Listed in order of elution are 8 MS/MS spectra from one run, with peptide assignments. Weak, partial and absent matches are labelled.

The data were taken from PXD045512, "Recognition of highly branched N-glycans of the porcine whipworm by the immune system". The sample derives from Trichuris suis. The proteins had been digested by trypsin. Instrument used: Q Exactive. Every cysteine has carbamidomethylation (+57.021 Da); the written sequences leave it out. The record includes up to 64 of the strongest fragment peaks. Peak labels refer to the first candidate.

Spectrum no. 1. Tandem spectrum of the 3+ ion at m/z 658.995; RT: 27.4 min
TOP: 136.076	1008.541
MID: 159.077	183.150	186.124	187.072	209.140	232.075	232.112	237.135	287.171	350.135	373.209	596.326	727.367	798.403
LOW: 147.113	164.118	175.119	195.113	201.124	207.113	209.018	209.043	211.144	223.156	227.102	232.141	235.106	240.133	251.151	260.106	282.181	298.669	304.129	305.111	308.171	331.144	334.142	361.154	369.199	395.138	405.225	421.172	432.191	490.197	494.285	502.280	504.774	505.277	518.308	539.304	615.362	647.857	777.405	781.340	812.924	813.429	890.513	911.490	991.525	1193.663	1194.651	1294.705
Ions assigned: 175.119 -> y1; 232.141 -> y2; 369.199 -> y3; 539.304 -> y5; 596.326 -> y6; 298.669 -> y6^2+; 727.367 -> y7; 798.403 -> y8; 911.490 -> y9; 1008.541 -> y10; 504.774 -> y10^2+; 1193.663 -> y12; 1294.705 -> y13; 647.857 -> y13^2+; 777.405 -> y15^2+; 812.924 -> y16^2+; 187.072 -> b2; 350.135 -> b3; 421.172 -> b4; 159.077 -> a2; 183.150 -> internal PI-28; 186.124 -> internal GK; 201.124 -> internal VT; 207.113 -> internal AY-28; 211.144 -> internal PI; 223.156 -> internal IH-28; 232.075 -> internal AC; 232.112 -> internal CV-28; 235.106 -> internal AY; 251.151 -> internal IH; 260.106 -> internal CV; 282.181 -> internal PIA; 287.171 -> internal TGK; 308.171 -> internal GIH; 331.144 -> internal ACV; 361.154 -> internal CVT; 395.138 -> internal YAC; 432.191 -> internal ACVT; 136.076 -> imm. Y; 505.277 -> y10^2+ isotope; 813.429 -> y16^2+ isotope
Candidate: DAYACVTGKPIAMGGIHGR via the M+1 peak
Confidence: 0.99
Theoretical neutral mass: 1972.9611 Da
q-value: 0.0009
Observed mass: 1973.963 Da (M+1 peak)

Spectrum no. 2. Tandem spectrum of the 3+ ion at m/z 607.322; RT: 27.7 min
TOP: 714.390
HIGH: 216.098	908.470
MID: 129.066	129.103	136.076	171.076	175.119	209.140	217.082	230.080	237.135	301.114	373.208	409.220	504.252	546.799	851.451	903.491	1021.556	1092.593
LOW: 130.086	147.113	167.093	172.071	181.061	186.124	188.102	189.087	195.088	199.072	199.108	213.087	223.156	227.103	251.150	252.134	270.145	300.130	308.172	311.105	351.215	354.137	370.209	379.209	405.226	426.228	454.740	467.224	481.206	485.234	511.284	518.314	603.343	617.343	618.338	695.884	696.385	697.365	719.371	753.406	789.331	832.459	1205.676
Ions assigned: 175.119 -> y1; 504.252 -> y6; 617.343 -> y7; 714.390 -> y8; 851.451 -> y9; 426.228 -> y9^2+; 908.470 -> y10; 454.740 -> y10^2+; 1021.556 -> y11; 511.284 -> y11^2+; 1092.593 -> y12; 546.799 -> y12^2+; 1205.676 -> y13; 603.343 -> y13^2+; 695.884 -> y16^2+; 216.098 -> b2; 696.385 -> y8-18; 697.365 -> y8-17; 199.072 -> b2-17; 188.102 -> a2; 129.066 -> internal GA; 167.093 -> internal GH-28; 195.088 -> internal GH; 301.114 -> internal N(deam)GGA; 308.172 -> internal IGH; 379.209 -> internal AIGH; 405.226 -> internal IGHP
Candidate: TNVN(deam)GGAIAIGHPLGASGGR
Confidence: 0.70
Not ruled out: TNVNGGAIAIGHPLGASGGR via the M+1 peak (prob. 0.15); anything else (prob. 0.15)
The extra dalton could be deamidation or an isotope peak.
Observed mass: 1818.944 Da

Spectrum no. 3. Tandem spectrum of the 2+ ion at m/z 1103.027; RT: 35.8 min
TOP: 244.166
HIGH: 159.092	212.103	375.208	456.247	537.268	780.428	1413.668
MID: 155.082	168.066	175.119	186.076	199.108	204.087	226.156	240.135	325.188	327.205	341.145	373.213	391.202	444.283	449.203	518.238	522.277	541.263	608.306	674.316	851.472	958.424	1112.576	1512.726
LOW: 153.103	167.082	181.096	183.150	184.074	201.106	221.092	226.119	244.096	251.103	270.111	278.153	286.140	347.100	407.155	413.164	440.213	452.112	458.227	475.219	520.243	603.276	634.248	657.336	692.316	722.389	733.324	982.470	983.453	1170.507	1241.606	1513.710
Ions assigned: 244.166 -> y2; 456.247 -> y4; 780.428 -> y7; 851.472 -> y8; 1112.576 -> y11; 1241.606 -> y12; 1413.668 -> y14; 1512.726 -> y15; 221.092 -> b2; 449.203 -> b4; 520.243 -> b5; 226.156 -> y2-18; 603.276 -> b6-18; 674.316 -> b7-18; 286.140 -> internal GLD; 325.188 -> internal PNI; 440.213 -> internal NIPD; 537.268 -> internal PNIPD
Candidate: YGLDATAVGDEGGFAPNIPDPK via the M+1 peak
Confidence: 0.99
Theoretical neutral mass: 2203.0433 Da
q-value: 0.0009
Observed mass: 2204.039 Da (M+1 peak)

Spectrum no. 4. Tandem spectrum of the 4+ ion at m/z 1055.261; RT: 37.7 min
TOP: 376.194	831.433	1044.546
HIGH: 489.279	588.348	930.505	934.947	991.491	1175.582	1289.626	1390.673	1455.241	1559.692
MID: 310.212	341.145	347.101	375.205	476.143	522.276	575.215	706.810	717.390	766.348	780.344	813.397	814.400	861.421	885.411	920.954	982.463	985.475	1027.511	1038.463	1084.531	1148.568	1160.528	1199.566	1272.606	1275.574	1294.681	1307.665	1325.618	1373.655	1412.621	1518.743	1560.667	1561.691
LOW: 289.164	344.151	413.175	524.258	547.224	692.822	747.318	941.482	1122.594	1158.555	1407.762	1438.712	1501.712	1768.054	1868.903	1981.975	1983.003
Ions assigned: 289.164 -> y2; 376.194 -> y3; 489.279 -> y4; 588.348 -> y5; 717.390 -> y6; 831.433 -> y7; 930.505 -> y8; 1044.546 -> y9; 1175.582 -> y10; 1289.626 -> y11; 1390.673 -> y12; 1518.743 -> y13; 347.101 -> b3; 476.143 -> b4; 575.215 -> b5; 1160.528 -> b11; 1412.621 -> b13; 706.810 -> b13^2+; 1559.692 -> b14; 780.344 -> b14^2+; 885.411 -> b16^2+; 1868.903 -> b17; 934.947 -> b17^2+; 1981.975 -> b18; 991.491 -> b18^2+; 1084.531 -> b19^2+; 1148.568 -> b20^2+; 814.400 -> y7-17; 1027.511 -> y9-17; 1158.555 -> y10-17; 1272.606 -> y11-17; 1373.655 -> y12-17; 1501.712 -> y13-17; 547.224 -> a5; 310.212 -> internal PLV
Candidate: ACDEVTAGKLDDHFPLVIWQTGSGTQTNMNVNEVISNR via the M+1 peak
Confidence: 0.98
Theoretical neutral mass: 4215.9954 Da
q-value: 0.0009
Observed mass: 4217.015 Da (M+1 peak)

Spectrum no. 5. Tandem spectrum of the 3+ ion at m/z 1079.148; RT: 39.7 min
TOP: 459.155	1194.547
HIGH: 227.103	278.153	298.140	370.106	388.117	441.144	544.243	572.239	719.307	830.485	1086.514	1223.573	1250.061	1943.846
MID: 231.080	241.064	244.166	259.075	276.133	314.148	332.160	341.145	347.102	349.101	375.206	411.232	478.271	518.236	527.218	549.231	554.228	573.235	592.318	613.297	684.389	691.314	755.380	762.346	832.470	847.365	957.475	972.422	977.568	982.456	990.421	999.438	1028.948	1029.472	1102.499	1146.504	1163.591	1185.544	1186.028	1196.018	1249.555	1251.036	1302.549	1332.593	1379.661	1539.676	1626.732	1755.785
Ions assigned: 278.153 -> y2; 478.271 -> y4; 592.318 -> y5; 755.380 -> y6; 957.475 -> y8; 1086.514 -> y9; 1223.573 -> y10; 1379.661 -> y12; 1539.676 -> y13; 1626.732 -> y14; 1755.785 -> y15; 1943.846 -> y17; 972.422 -> y17^2+; 1028.948 -> y18^2+; 1102.499 -> y19^2+; 1194.547 -> y21^2+; 1332.593 -> y23^2+; 847.365 -> b7; 1185.544 -> y21-18^2+; 1186.028 -> y21-17^2+; 1250.061 -> y22-18^2+; 298.140 -> internal PEA; 314.148 -> internal PSF-18; 332.160 -> internal PSF
Candidate: CPEALFQ(deam)PSFLGMESCGVHETTYNSIMK via the M+1 peak
Confidence: 0.90
Theoretical neutral mass: 3233.4178 Da
Observed mass: 3234.422 Da (M+1 peak)

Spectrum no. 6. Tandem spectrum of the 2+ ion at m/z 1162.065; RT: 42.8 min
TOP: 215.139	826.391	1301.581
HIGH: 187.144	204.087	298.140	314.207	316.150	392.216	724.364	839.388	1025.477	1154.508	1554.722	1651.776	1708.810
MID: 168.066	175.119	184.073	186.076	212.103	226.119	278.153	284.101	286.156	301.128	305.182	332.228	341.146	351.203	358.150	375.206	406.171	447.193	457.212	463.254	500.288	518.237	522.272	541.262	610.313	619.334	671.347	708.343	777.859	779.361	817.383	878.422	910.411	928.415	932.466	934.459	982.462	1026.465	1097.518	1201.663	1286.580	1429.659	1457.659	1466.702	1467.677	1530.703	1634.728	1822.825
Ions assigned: 305.182 -> y3; 392.216 -> y4; 463.254 -> y5; 610.313 -> y6; 724.364 -> y7; 839.388 -> y8; 1025.477 -> y9; 1154.508 -> y10; 1301.581 -> y11; 1457.659 -> y13; 1554.722 -> y14; 777.859 -> y14^2+; 1651.776 -> y15; 826.391 -> y15^2+; 1708.810 -> y16; 1822.825 -> y17; 215.139 -> b2; 314.207 -> b3; 500.288 -> b4; 671.347 -> b6; 1634.728 -> y15-17; 817.383 -> y15-18^2+; 1466.702 -> b13-17; 187.144 -> a2; 286.156 -> internal VW; 301.128 -> internal WN; 351.203 -> internal PPGV; 358.150 -> internal WNG
Candidate: TIVWNGPPGVFEWDNFASGTK via the M+1 peak
Confidence: 0.99
Theoretical neutral mass: 2321.1117 Da
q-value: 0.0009
Observed mass: 2322.115 Da (M+1 peak)

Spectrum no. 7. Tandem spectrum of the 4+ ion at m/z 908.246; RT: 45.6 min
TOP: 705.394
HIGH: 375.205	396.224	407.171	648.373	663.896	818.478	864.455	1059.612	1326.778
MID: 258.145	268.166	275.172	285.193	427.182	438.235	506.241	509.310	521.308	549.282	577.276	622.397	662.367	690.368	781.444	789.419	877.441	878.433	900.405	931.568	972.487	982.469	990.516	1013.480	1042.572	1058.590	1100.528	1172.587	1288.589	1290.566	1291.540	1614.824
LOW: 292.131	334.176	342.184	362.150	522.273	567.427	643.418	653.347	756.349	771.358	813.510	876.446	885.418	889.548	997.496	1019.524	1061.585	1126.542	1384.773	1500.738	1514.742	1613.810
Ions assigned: 275.172 -> y2; 438.235 -> y3; 648.373 -> y5; 705.394 -> y6; 818.478 -> y7; 931.568 -> y8; 1059.612 -> y9; 1326.778 -> y12; 663.896 -> y12^2+; 407.171 -> b3; 506.241 -> b4; 577.276 -> b5; 690.368 -> b6; 789.419 -> b7; 258.145 -> y2-17; 549.282 -> a5; 662.367 -> a6; 268.166 -> internal LPG; 292.131 -> internal YQ; 334.176 -> internal YVA; 396.224 -> internal PGLQ; 427.182 -> internal PEAE; 509.310 -> internal PGLQL; 622.397 -> internal PGLQLL; 653.347 -> internal PEAELL
Candidate: GWYVAIVSTTVETDKPEAELLPGLQLLGPIYQK via the M+1 peak
Confidence: 0.90
Theoretical neutral mass: 3627.9440 Da
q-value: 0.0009
Observed mass: 3628.955 Da (M+1 peak)

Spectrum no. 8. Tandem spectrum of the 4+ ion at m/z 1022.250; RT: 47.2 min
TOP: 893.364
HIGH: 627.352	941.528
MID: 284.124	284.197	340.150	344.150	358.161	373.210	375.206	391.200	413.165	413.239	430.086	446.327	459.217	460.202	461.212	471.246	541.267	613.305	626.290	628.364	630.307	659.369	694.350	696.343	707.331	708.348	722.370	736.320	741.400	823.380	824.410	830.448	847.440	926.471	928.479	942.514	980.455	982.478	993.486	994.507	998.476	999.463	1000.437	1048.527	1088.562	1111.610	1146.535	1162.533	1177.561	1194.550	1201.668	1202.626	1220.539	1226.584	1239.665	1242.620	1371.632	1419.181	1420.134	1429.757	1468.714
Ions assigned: 627.352 -> y5; 741.400 -> y6; 941.528 -> y8; 1111.610 -> y10; 1239.665 -> y12; 284.197 -> b3; 413.239 -> b4
Candidate: GIIEYTEDEVVSTDFTSNSHSSIFDAGAGISLNPHFVK via the M+2 peak
Confidence: 0.50
Not ruled out: GIIEYTEDEVVSTDFTSN(deam)SHSSIFDAGAGISLNPHFVK via the M+1 peak (prob. 0.05); anything else (prob. 0.45)
The extra dalton could be deamidation or an isotope peak.
Observed mass: 4084.971 Da (M+2 peak)